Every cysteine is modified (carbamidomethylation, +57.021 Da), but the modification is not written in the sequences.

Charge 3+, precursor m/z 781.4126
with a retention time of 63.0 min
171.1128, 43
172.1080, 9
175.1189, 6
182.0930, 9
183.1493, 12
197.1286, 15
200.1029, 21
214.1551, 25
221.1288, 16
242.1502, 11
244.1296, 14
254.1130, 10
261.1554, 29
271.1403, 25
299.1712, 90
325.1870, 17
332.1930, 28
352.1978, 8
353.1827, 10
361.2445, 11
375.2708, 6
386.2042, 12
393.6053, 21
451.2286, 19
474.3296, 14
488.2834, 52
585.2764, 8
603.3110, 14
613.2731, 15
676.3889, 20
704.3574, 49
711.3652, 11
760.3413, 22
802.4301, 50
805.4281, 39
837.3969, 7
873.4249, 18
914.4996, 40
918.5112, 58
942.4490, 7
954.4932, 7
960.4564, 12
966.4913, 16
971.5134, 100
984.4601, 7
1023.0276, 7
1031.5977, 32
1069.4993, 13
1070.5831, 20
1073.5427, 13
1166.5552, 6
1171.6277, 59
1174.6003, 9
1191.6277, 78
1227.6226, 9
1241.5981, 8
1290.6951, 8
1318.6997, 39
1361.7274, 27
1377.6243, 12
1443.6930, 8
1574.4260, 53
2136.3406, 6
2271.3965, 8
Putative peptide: GIQISGSPFHFTVGPITDGVANK [high, 99%]
Mods: none
Formula: C106H164N28O32
Precursor error: +4.0 ppm
Cleavages seen: 12 of 22
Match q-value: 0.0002
Observed mass: 2341.216 Da
Order not shown by the fragments: G1-I2, I4-H10, P15-I16, G19-V20, N22-K23
Annotated peaks:
171.1128, 43 [b2]
172.1080, 9 [?]
175.1189, 6 [?]
182.0930, 9 [?]
183.1493, 12 [?]
197.1286, 15 [?]
200.1029, 21 [?]
214.1551, 25 [int. IQ-CO]
221.1288, 16 [?]
242.1502, 11 [int. IQ]
244.1296, 14 [y2-NH3]
254.1130, 10 [?]
261.1554, 29 [y2]
271.1403, 25 [?]
299.1712, 90 [b3]
325.1870, 17 [?]
332.1930, 28 [y3]
352.1978, 8 [?]
353.1827, 10 [?]
361.2445, 11 [?]
375.2708, 6 [?]
386.2042, 12 [int. QISG]
393.6053, 21 [?]
451.2286, 19 [?]
474.3296, 14 [?]
488.2834, 52 [y5]
585.2764, 8 [?]
603.3110, 14 [y6]
613.2731, 15 [?]
676.3889, 20 [?]
704.3574, 49 [y7]
711.3652, 11 [?]
760.3413, 22 [?]
802.4301, 50 [?]
805.4281, 39 [?]
837.3969, 7 [?]
873.4249, 18 [?]
914.4996, 40 [y9]
918.5112, 58 [?]
942.4490, 7 [?]
954.4932, 7 [y10-NH3]
960.4564, 12 [?]
966.4913, 16 [?]
971.5134, 100 [y10]
984.4601, 7 [?]
1023.0276, 7 [?]
1031.5977, 32 [?]
1069.4993, 13 [?]
1070.5831, 20 [y11]
1073.5427, 13 [?]
1166.5552, 6 [?]
1171.6277, 59 [y12]
1174.6003, 9 [?]
1191.6277, 78 [?]
1227.6226, 9 [?]
1241.5981, 8 [?]
1290.6951, 8 [?]
1318.6997, 39 [y13]
1361.7274, 27 [?]
1377.6243, 12 [?]
1443.6930, 8 [?]
1574.4260, 53 [?]
2136.3406, 6 [?]
2271.3965, 8 [?]

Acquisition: Species of origin: Schistosoma mansoni. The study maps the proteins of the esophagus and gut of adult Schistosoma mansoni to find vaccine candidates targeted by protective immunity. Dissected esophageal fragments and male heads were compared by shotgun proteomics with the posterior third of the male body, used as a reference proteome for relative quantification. Experimental condition: material: esophageal fragment; time: adult, 45 days after mouse infection. Enzyme: trypsin.